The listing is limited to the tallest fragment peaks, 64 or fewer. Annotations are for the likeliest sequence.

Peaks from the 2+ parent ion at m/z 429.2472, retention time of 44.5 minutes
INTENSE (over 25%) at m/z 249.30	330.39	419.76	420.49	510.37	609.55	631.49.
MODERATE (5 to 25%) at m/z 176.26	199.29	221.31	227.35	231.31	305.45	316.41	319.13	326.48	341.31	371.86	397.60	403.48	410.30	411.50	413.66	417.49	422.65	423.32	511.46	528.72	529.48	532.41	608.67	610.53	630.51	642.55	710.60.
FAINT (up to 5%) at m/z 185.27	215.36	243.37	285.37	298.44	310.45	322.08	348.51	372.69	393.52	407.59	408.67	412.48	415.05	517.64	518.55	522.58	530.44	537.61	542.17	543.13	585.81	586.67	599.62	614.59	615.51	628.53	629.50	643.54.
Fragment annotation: 510.37 [y4], 609.55 [y5 +V], 710.60 [y6 +T], 249.30 [b2 +FT], 231.31 [b2-18], 330.39 [b3-18], 221.31 [a2], 420.49 [precursor-18^2+], 511.46 [y4 13C], 610.53 [y5 13C]
ID: FTVPM[Oxidation]LK[Label:13C(6)]
Reliability: fairly confident, 85%
PTMs: oxidation on M5 and a heavy SILAC label on K7
Mass error: -3.0 ppm
Backbone bonds with an ion: 3 of 6
Taxon: Homo sapiens
Neutral mass: 856.480 Da

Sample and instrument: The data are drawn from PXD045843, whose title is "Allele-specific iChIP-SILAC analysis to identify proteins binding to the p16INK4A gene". Sample source (organism): Homo sapiens. The sample: strain: HCT116; material: cells; treatment: anti-FLAG immunoprecipitation (iChIP of p16INK4A locus). Enzyme: trypsin. Run on LTQ Orbitrap Velos, fragmented with CID. Low-resolution MS/MS; allow 0.5 m/z on fragment masses.